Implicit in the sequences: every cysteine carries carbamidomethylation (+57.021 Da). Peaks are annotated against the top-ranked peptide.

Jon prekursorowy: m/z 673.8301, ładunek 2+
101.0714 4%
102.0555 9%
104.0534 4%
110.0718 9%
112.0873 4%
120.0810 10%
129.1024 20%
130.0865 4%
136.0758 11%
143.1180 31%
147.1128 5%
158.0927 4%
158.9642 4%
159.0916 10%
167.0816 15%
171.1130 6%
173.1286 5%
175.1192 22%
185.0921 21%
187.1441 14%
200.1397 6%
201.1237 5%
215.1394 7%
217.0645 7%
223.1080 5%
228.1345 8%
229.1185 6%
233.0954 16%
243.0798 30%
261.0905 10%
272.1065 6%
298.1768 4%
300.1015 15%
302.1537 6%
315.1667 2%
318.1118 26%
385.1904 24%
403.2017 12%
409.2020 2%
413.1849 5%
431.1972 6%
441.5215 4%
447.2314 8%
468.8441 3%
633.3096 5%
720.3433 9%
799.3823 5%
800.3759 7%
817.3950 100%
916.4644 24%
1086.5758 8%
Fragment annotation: 175.1192: y(1) +R, 447.2314: y(5), 633.3096: y(6) +W, 720.3433: y(7) +S, 817.3950: y(8) +P, 409.2020: y(8)²⁺, 916.4644: y(9) +V, 1086.5758: y(11) +GI, 261.0905: b(2) +EM, 318.1118: b(3) +G, 431.1972: b(4) +I, 158.0927: y(1)-NH3, 799.3823: y(8)-H2O, 800.3759: y(8)-NH3, 243.0798: b(2)-H2O, 300.1015: b(3)-H2O, 413.1849: b(4)-H2O, 102.0555: a(1), 233.0954: a(2), 403.2017: a(4), 143.1180: internal-GI-CO, 167.0816: internal-PS-H2O, 171.1130: internal-GI, 185.0921: internal-PS, 302.1537: internal-MGI, 104.0534: imm. M, 112.0873: imm. R-NH3, 159.0916: imm. W
Matches:
* EMGIVPSWGGASR: 0.99
Modified residues: none; Elemental formula: C58H91N17O18S; Mass error: +0.6 ppm; Protein: Ethylmalonyl-CoA decarboxylase (Echdc1, Q6AYG5); Protein positions: 178-190; Taxon: Rattus norvegicus; Precursor neutral mass: 1345.646 Da

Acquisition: The sample was taken from Rattus norvegicus. Sample details: method: nanoLC-MS/MS, data-dependent acquisition, label-free. Proteins were cut into peptides with trypsin.